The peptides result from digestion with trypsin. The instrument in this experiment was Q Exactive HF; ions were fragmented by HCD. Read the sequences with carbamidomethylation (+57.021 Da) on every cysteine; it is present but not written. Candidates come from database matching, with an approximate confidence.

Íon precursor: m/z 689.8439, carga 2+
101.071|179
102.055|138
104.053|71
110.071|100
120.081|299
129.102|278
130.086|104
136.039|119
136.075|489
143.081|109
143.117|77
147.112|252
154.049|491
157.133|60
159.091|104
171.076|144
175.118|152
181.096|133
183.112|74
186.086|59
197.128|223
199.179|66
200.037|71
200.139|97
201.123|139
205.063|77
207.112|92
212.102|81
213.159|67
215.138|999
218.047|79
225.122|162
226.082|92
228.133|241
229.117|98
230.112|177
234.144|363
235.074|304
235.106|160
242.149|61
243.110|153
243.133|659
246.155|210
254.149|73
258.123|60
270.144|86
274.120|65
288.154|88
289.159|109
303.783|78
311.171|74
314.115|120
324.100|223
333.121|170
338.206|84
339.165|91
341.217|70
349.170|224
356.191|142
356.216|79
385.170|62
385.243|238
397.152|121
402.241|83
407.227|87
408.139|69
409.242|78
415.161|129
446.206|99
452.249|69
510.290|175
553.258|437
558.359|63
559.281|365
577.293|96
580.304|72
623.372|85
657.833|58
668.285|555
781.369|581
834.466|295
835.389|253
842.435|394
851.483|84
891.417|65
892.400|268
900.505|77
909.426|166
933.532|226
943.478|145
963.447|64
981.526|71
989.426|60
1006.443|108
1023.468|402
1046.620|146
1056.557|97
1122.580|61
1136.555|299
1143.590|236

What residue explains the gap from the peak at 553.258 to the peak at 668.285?
With a residue mass of 115.027, aspartate (D) matches the gap of 115.027.

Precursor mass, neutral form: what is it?
1377.673 Da [(m/z − 1.00728) × 2].

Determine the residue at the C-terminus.
K, lysine.

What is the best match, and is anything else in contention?
- ELLNQLDGFDSK, very strong

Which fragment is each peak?
y1 147.112; y2 234.144; y3 349.170; y5 553.258; y6 668.285; y7 781.369; y8 909.426; y9 1023.468; y10 1136.555; b2 243.133; b3 356.216; y1-H2O 129.102; y1-NH3 130.086; y8-H2O 891.417; y8-NH3 892.400; y9-NH3 1006.443; b2-H2O 225.122; b3-H2O 338.206; b4-H2O 452.249; b5-H2O 580.304; a1 102.055; a2 215.138; int. LLN 341.217; int. LNQ 356.191; immonium Q 101.071; immonium F 120.081

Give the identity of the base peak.
m/z 215.138 is assigned as a2, that is, the first 2 residues (EL), charge 1+, minus CO.

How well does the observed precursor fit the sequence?
Against the calculated m/z of 689.8461, the error is -3.2 ppm.

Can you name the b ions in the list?
b2 and b3.

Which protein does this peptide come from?
26S proteasome regulatory subunit 4 (LOC116299347, A0A6P8ID21, Actinia tenebrosa), residues 311 to 322.